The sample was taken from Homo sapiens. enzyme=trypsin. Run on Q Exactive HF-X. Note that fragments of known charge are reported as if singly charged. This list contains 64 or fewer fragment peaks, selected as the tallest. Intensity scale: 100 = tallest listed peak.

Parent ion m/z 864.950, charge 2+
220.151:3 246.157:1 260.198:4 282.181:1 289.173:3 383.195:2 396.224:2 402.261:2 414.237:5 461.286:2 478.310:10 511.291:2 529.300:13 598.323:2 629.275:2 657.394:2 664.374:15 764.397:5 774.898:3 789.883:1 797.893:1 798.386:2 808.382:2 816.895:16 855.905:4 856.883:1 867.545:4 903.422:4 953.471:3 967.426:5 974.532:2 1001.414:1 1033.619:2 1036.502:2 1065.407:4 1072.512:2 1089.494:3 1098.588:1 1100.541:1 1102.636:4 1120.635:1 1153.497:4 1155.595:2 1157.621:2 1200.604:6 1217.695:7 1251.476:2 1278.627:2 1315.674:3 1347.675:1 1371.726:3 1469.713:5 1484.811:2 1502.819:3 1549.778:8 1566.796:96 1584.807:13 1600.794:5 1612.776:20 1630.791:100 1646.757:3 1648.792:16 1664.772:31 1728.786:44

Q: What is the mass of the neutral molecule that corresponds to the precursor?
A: 1727.885 Da, i.e. (m/z − 1.00728) × 2.

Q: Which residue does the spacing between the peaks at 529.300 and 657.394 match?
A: Observed 128.094, residue mass 128.095, matched to lysine (K).

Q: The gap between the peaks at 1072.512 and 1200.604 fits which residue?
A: Subtraction gives 128.092, which matches the residue mass of lysine (K) (128.095).

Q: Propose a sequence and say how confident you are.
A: KGVEPSPS(+79.97)PIKPGDIK (fairly confident)

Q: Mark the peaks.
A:
260.198  y2+
396.224  b4-H2O+
414.237  b4+
511.291  b5+
529.300  y5+
598.323  b6+
657.394  y6+
764.397  b8-H3PO4+
974.532  b10-H3PO4+
1033.619  y10-H3PO4+
1072.512  b10+
1102.636  b11-H3PO4+
1120.635  y11-H3PO4+
1200.604  b11+
1217.695  y12-H3PO4+
1315.674  y12+
1371.726  b14-H3PO4+
1469.713  b14+
1484.811  b15-H3PO4+
1502.819  y15-H3PO4+
1600.794  y15+